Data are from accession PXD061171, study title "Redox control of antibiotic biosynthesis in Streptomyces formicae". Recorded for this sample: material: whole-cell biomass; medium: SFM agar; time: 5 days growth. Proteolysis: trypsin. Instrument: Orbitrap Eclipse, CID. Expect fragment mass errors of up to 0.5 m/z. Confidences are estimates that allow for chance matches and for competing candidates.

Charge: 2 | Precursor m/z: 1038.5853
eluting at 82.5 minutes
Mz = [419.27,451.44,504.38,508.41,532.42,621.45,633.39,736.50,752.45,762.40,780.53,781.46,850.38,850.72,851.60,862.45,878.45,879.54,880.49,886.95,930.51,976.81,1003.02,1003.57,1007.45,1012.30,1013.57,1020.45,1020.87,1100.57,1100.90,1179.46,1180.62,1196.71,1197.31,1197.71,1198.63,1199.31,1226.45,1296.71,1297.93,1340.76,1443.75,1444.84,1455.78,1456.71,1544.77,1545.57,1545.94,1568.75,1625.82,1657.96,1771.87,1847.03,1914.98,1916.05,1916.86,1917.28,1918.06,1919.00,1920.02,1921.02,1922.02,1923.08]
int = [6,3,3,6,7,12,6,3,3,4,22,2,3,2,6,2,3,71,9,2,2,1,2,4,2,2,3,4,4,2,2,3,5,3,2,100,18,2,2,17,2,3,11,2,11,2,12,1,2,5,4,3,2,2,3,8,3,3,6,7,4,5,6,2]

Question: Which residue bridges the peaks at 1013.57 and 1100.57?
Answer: Gap: 87.00 | Match: serine (S) | Residue mass: 87.03

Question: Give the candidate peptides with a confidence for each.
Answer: [+304.2071]-NITFVPSYNDLGK[+304.2071] [99%]

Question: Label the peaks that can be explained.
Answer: 1197.71 (y8), 879.54 (b5), 780.53 (b4), 1198.63 (y8 13C), 1296.71 (y9), 1544.77 (y11), 621.45 (y3), 1455.78 (b10), 1443.75 (y10), 880.49 (b5 13C), 532.42 (b2), 419.27 (b1), 851.60 (a5), 508.41 (y2), 633.39 (b3), 1180.62 (y8-17), 1568.75 (b11), 1625.82 (b12), 762.40 (b4-18), 736.50 (y4), 1013.57 (y6), 1657.96 (y12), 504.38 (a2), 451.44 (y1), 850.38 (y5), 752.45 (a4), 1340.76 (b9), 781.46 (b4 13C), 1100.57 (y7), 1456.71 (b10 13C), 1444.84 (y10 13C)

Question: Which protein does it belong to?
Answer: Putative secreted protein (KY5_5924c, A0A291QH58), residues 210 to 222.

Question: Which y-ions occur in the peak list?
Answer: y1, y2, y3, y4, y5, y6, y7, y8, y9, y10, y11 and y12.